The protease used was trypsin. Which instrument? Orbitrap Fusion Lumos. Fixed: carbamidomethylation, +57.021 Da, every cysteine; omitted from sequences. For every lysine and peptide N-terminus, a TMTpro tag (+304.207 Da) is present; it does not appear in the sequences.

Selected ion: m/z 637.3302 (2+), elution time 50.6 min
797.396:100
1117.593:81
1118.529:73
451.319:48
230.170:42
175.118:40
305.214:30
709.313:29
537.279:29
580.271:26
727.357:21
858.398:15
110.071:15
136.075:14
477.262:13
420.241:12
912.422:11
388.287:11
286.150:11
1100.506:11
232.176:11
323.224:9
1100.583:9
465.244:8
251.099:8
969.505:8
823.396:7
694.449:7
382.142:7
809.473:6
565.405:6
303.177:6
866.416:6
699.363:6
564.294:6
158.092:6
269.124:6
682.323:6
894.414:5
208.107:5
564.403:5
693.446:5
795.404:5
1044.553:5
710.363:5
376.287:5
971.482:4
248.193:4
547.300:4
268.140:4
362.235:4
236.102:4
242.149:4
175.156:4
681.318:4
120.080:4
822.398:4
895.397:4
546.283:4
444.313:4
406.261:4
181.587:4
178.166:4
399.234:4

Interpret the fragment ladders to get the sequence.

The precursor sits at m/z 637.3302 with charge 2+, so the neutral mass is 1272.646 Da.

From the C-terminus, the y series, with water plus one proton (19.018) as its origin:
y1 175.118: +156.100 = R
y2 303.177: +128.059 = Q
y4 547.300: +244.123 = a gap consistent with F + P, or L/I + M
y5 710.363: +163.063 = Y
y6 797.396: +87.033 = S
y7 912.422: +115.026 = maybe D
What is left from the last y ion to MH+: 361.23 = G with the terminal +304.21

Beginning at a proton (1.007), read the b ions from the N-terminus:
b1 362.235: +361.228 = G with the terminal +304.21
b2 477.262: +115.027 = maybe D
b3 564.294: +87.032 = S
b4 727.357: +163.063 = Y
b5 858.398: +131.041 = M
b6 971.482: +113.084 = L/I
The gap from the last b ion to the whole peptide (MH+, less water) is 284.16, which corresponds to a gap consistent with Q + R

The steps fix G<115.027>SYMLQR, where a mass stands for residues that they leave open. Each L may be isoleucine.

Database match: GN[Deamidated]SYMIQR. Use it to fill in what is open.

The gap of 115.027 is N[Deamidated], calculated 115.027.
Peptide mass: 1272.646 Da (calculated).

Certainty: firm
Peaks accounted for: y1 (175.118); y2 (303.177); y4 (547.300); y5 (710.363); y6 (797.396); y7 (912.422); b1 (362.235); b2 (477.262); b3 (564.294); b4 (727.357); b5 (858.398); b6 (971.482); y1-NH3 (158.092); y2-NH3 (286.150); y3-NH3 (399.234); y7-H2O (894.414); y7-NH3 (895.397); b3-H2O (546.283); a4 (699.363); int(SYM) (382.142); immonium Y (136.075); cleaved tag (305.214)